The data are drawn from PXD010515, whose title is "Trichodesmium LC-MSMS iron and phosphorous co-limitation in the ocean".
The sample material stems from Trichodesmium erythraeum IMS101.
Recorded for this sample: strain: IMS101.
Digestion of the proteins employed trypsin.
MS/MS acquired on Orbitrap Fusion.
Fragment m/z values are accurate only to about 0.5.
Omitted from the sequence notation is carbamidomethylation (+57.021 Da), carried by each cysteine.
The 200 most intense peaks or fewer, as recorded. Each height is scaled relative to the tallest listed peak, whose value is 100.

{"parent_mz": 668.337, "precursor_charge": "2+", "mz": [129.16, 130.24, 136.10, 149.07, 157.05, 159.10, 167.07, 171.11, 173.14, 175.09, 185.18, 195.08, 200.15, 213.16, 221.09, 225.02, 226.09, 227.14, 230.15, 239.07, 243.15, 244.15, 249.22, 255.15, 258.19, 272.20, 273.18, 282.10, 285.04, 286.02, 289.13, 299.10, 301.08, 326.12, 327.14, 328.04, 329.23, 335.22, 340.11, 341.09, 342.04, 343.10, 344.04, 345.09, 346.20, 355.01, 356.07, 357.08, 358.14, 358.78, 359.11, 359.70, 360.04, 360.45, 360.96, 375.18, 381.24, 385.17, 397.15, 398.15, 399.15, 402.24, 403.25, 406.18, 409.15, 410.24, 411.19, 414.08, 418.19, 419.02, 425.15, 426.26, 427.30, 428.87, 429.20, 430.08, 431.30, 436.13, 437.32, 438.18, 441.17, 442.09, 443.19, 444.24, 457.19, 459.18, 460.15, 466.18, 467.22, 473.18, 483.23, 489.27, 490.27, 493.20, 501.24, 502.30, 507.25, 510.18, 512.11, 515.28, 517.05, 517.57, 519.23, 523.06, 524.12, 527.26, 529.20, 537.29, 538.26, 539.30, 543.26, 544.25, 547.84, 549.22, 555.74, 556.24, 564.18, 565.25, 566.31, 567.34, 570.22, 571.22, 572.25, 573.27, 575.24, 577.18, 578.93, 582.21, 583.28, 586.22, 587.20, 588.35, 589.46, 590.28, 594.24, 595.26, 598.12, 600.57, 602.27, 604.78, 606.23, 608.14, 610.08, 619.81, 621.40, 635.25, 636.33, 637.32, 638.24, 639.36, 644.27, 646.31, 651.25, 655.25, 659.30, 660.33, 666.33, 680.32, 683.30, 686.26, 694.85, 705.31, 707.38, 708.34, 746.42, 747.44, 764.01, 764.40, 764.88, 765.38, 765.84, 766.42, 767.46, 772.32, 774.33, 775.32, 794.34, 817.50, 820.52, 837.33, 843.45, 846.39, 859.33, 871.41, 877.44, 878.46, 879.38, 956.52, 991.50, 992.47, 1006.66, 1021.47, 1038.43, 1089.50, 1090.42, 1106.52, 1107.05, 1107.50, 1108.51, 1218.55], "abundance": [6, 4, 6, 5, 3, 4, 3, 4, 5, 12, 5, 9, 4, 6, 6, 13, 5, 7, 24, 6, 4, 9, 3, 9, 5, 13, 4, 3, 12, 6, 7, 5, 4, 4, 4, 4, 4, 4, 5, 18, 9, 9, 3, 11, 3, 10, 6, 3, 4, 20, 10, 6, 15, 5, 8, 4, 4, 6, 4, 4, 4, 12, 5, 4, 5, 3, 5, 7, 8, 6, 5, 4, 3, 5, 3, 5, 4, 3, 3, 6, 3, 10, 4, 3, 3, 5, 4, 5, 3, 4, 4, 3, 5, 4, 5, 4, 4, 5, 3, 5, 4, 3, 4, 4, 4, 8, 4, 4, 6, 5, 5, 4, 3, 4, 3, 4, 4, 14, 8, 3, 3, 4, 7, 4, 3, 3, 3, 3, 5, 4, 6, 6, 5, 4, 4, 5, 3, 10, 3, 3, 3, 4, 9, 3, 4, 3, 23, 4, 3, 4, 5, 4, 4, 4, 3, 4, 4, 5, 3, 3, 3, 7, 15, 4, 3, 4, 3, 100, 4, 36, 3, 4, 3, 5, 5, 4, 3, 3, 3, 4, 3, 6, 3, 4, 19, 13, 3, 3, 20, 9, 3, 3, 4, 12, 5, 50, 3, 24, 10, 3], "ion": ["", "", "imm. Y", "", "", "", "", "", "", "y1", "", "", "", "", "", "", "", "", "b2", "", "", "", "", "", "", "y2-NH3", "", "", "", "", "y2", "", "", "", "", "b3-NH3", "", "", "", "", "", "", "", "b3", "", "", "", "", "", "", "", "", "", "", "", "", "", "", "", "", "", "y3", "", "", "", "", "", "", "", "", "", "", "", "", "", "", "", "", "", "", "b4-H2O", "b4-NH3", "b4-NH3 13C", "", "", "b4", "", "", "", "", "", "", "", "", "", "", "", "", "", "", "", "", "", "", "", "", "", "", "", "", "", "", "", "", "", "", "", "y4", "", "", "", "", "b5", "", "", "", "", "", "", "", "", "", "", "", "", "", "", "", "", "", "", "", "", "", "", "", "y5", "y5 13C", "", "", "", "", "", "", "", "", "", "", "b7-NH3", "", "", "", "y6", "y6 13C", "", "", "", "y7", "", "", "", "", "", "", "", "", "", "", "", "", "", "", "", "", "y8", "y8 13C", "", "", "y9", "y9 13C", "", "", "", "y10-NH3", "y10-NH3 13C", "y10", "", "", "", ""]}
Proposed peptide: TQDNLGAAYINR (secure)
Modified residues: none | Molecular formula: C56H90N18O20 | Explained intensity: 31% | Bonds covered: 10 of 11 | Protein: TPR repeat (Tery_2481, Q111Y5) | Organism: Trichodesmium erythraeum | Neutral mass: 1334.659 Da | Order not shown by the fragments: T1-Q2